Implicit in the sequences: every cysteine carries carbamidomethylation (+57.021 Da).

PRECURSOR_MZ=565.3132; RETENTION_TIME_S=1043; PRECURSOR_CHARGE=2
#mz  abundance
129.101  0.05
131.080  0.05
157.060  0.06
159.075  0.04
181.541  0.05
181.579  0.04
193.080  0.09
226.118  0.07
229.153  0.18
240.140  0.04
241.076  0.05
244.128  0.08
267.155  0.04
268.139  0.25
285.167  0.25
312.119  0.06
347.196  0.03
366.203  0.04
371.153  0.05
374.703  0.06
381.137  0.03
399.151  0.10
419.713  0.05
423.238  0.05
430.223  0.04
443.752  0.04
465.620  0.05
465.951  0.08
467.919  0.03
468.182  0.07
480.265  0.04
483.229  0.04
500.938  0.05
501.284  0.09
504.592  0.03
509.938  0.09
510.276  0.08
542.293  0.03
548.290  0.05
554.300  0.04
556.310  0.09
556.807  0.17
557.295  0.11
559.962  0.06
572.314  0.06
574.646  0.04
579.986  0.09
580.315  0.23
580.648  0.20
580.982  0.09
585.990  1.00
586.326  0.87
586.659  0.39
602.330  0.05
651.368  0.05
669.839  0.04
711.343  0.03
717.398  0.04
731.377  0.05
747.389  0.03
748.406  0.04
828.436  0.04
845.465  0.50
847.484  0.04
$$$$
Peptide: QRPPPPGRPQ
ID confidence: 99%
Formula: C49H80N18O13
Monoisotopic mass: 1128.6152 Da
Protein: Basic salivary proline-rich protein 3 (PRB3, Q04118)
Neutral mass: 1128.612 Da
Interpreted peaks: y2-H2O 226.118, y2 244.128, b2-H2O 267.155, b2-NH3 268.139, b2 285.167, y7 2+ 374.703, y8 2+ 423.238, b8 2+ 443.752, y9 2+ 501.284, y5 554.300, p-H2O 2+ 556.310, p-NH3 2+ 556.807, y6 651.368, y7-NH3 731.377, y7 748.406, y8-NH3 828.436, y8 845.465

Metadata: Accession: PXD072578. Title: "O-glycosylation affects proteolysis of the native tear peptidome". This one is from Homo sapiens. Sample details: material: tear fluid; extract: endogenous peptides (10 kDa filtrate). Was there a digestion step? No, the peptides were measured without protease treatment. Mass spectrometer: Orbitrap Eclipse. Fragmentation method: HCD.